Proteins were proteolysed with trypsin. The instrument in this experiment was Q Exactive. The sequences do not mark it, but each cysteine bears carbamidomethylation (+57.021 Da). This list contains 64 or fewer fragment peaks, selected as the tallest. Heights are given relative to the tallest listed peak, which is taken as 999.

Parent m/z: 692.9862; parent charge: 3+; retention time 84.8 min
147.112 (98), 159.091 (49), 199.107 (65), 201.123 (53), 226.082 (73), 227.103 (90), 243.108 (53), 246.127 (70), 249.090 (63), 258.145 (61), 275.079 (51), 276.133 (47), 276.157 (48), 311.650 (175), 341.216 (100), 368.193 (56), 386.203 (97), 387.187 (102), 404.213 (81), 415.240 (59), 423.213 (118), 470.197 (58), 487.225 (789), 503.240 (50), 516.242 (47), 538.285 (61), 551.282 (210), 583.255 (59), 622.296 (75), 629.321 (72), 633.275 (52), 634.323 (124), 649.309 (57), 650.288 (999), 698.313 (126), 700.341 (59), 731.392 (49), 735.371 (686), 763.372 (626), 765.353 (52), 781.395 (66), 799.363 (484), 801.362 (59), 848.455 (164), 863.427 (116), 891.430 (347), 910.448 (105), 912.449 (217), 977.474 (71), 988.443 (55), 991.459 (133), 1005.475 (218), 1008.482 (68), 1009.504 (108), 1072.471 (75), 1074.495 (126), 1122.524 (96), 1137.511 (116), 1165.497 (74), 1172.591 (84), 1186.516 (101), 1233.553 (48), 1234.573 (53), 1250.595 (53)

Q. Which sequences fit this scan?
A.
1. SRQDYIQNCITM(+15.99)FQEK: almost certain

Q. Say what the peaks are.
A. 147.11 = y1, 243.11 = int(QN), 249.09 = int(TM(+15.99)), 258.15 = y2-H2O, 275.08 = int(NC), 276.13 = int(FQ), 276.16 = y2, 386.20 = y3-H2O, 387.19 = y3-NH3, 404.21 = y3, 470.20 = b4-NH3, 487.23 = b4, 503.24 = b8++, 551.28 = y4, 583.26 = b9++, 622.30 = a5, 650.29 = b5, 698.31 = y5, 763.37 = b6, 799.36 = y6, 848.46 = y7-CH4SO, 891.43 = b7, 912.45 = y7, 977.47 = a8, 988.44 = b8-NH3, 1005.48 = b8, 1008.48 = y8-CH4SO, 1072.47 = y8, 1122.52 = y9-CH4SO, 1137.51 = a9, 1165.50 = b9, 1186.52 = y9

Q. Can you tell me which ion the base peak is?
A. The annotation at m/z 650.288 is b5, which stands for the first 5 residues (SRQDY), charge 1+.

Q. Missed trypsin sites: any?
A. 1 missed, following R2.

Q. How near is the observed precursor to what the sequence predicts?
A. Calculation gives m/z 692.9874, hence an error of -1.8 ppm.

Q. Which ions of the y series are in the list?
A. y1, y2, y3, y4, y5, y6, y7, y8 and y9.